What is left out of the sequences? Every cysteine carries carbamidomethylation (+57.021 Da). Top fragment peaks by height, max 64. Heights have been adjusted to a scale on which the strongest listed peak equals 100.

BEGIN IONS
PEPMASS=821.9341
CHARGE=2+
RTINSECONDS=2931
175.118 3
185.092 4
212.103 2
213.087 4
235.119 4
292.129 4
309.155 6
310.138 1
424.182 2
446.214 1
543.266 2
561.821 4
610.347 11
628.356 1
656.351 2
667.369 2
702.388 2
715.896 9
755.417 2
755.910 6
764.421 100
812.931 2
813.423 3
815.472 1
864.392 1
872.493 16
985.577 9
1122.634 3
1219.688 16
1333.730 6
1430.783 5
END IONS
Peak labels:
* 175.12 = y1 +R
* 702.39 = y6
* 815.47 = y7 +I
* 872.49 = y8 +G
* 985.58 = y9 +I
* 1122.63 = y10 +H
* 561.82 = y10^2+
* 1219.69 = y11 +P
* 610.35 = y11^2+
* 1333.73 = y12 +N
* 667.37 = y12^2+
* 1430.78 = y13 +P
* 715.90 = y13^2+
* 764.42 = y14^2+ +P
* 213.09 = b2 +DP
* 310.14 = b3 +P
* 424.18 = b4 +N
* 755.42 = y14-18^2+
* 755.91 = y14-17^2+
* 292.13 = b3-18
* 185.09 = a2
* 812.93 = parent-18^2+
* 813.42 = parent-17^2+
* 212.10 = int. PN
* 235.12 = int. PH
* 309.16 = int. PPN
* 446.21 = int. PNPH
* 543.27 = int. PPNPH
* 656.35 = int. PPNPHI
Shortlist: {"DPPNPHIGINVNSIR": "99%"}
Modified residues: none
Elemental formula: C71H115N23O22
Precursor error: -3.1 ppm
Bonds covered: 10 of 14
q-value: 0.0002
From protein: Lectin (LE1, P05046)
Taxon: Glycine max
Cleavage: one end was not made by the enzyme
Order not shown by the fragments: N10-I14

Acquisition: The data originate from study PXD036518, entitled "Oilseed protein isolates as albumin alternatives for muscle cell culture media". Sample conditions: organism: Glycine max; material: soybean protein isolate; extract: alkaline extraction, acid precipitation, soluble at pH 7.2, ultrafiltration 3 kDa. Proteins were digested with trypsin. Fragmentation: HCD; instrument: Orbitrap Exploris 480.